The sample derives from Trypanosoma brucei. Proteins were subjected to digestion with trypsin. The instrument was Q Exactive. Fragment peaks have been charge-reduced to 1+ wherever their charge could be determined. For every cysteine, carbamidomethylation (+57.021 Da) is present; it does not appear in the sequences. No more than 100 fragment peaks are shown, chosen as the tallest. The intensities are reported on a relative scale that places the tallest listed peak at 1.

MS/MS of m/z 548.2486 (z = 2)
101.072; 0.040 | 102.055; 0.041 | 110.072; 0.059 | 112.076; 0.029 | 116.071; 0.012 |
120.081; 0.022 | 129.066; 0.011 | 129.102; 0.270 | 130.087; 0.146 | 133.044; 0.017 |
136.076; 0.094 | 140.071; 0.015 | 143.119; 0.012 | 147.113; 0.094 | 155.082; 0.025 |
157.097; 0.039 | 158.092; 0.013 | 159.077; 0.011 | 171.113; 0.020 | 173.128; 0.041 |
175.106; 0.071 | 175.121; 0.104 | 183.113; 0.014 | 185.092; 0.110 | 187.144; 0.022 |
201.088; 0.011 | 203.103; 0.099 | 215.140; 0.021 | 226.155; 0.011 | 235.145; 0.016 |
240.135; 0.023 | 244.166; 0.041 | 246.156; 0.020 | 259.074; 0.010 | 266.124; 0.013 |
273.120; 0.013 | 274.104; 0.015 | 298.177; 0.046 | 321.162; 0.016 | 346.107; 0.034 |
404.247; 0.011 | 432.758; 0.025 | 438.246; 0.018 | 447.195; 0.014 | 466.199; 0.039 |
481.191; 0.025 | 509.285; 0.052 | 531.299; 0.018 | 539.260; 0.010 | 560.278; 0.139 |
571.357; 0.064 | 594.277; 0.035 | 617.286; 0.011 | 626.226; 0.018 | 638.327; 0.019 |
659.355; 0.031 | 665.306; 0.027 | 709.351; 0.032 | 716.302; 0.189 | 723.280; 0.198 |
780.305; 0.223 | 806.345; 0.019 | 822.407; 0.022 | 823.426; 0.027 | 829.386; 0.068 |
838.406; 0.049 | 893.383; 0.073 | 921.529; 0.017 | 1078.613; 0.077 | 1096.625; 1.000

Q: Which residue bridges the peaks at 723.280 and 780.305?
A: The spacing of 57.025 matches glycine (G), whose residue mass is 57.021.

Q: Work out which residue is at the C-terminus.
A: Residue: lysine (K).

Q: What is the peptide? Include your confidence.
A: TTLGPCGM(+15.99)DK
Estimated probability: 0.90

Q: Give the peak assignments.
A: 129.102 y1-H2O | 130.087 y1-NH3 | 133.044 imm(C(cam)) | 147.113 y1 | 175.106 a2 | 185.092 b2-H2O | 203.103 b2 | 298.177 b3-H2O | 447.195 y8^2 | 466.199 y4 | 626.226 y5 | 716.302 y7-CH4SO | 723.280 y6 | 780.305 y7 | 829.386 y8-CH4SO | 893.383 y8

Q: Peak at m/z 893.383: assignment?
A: Ion: y8. m/z: 893.383. Corresponds to the last 8 residues (LGPCGMDK), charge 1+.

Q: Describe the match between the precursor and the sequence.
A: A theoretical m/z of 548.2441 puts the error at +8.2 ppm.

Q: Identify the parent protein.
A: T-complex protein 1 subunit eta (Tb09.211.2570, Q38DP9), residues 38 to 47.